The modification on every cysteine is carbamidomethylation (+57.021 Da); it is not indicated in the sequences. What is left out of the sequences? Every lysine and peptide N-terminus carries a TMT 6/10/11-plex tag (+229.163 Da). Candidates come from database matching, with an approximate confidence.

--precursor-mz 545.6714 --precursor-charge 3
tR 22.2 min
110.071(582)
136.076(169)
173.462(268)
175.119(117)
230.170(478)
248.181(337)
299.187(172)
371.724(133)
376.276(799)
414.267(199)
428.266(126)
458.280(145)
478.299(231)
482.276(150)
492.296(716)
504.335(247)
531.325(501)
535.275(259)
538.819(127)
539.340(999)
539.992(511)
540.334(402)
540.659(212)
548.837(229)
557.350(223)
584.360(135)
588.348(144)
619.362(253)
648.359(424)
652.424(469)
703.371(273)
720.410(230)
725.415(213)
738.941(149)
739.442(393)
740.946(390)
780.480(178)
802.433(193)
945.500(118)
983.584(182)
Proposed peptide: RLENLQIYK, 0.99
Mods: only the fixed ones; Formula: C69[13C]8H129N17[15N]2O19; Calculated monoisotopic mass: 1633.9921 Da; Explained intensity: 43%; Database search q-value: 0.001; Protein match: Ankyrin repeat and EF-hand domain-containing protein 1 (ANKEF1, Q9NU02); Residues: 7-15
Annotation:
y1 +K 376.276
y2 +Y 539.340
y3 +I 652.424
y4 +Q 780.480
b4++ 371.724
b5++ +L 428.266
b6 +Q 983.584
b6++ 492.296
b7++ +I 548.837
b4-NH3 725.415
prec-NH3+++ 539.992
Imm-Y 136.076
intact tag 230.170

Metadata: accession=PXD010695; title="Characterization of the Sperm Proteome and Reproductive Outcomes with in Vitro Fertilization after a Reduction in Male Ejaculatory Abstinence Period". The sample material stems from Homo sapiens. Sample details: material: sperm from semen; clinical group: normal. The proteins had been digested by trypsin. Instrument: Orbitrap Fusion; fragmentation: HCD.